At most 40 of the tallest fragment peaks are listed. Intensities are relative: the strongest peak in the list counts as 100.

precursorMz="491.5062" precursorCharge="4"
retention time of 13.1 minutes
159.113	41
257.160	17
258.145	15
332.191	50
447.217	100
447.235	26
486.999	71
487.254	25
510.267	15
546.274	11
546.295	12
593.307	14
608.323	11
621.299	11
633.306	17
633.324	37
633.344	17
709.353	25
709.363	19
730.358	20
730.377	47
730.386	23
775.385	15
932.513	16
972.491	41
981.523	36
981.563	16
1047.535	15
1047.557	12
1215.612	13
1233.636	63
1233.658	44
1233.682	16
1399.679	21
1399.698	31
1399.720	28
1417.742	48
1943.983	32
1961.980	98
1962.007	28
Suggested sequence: SVDYRHKFSLPSVDGQK [90%]
Mods: none | Formula: C87H135N25O27 | Theoretical neutral mass: 1961.9959 Da | Precursor mass error: -0.1 ppm | Intensity explained: 52% | Cleavages seen: 6 of 16 | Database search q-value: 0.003 | Species: Homo sapiens | Precursor neutral mass: 1961.996 Da | Residues whose order the peaks leave open: S1-R5, H6-L10, G15-K17
Fragment ions: 332.191 [y3], 447.217 [y4], 546.295 [y5], 633.324 [y6], 730.377 [y7], 621.299 [b5], 1233.636 [b10], 1417.742 [b12], 709.363 [b12++], 257.160 [y2-H2O], 258.145 [y2-NH3], 1215.612 [b10-H2O], 608.323 [b10-H2O++], 1399.720 [b12-H2O], 159.113 [a2], 593.307 [a5], 486.999 [precursor-H2O++++], 487.254 [precursor-NH3++++]

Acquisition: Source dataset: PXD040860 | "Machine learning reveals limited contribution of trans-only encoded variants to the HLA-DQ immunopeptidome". Taxon: Homo sapiens. Recorded for this sample: run type: fraction series; material: HLA-homozygous B lymphoblastoid cells; medium: RPMI with 15% fetal bovine serum and sodium pyruvate; extract: HLA-DQ-bound peptides (SPVL3 antibody affinity eluate); fraction: RP-HPLC fraction 19. Which protease was used? None; the peptides were measured undigested. These spectra were measured on TripleTOF 5600.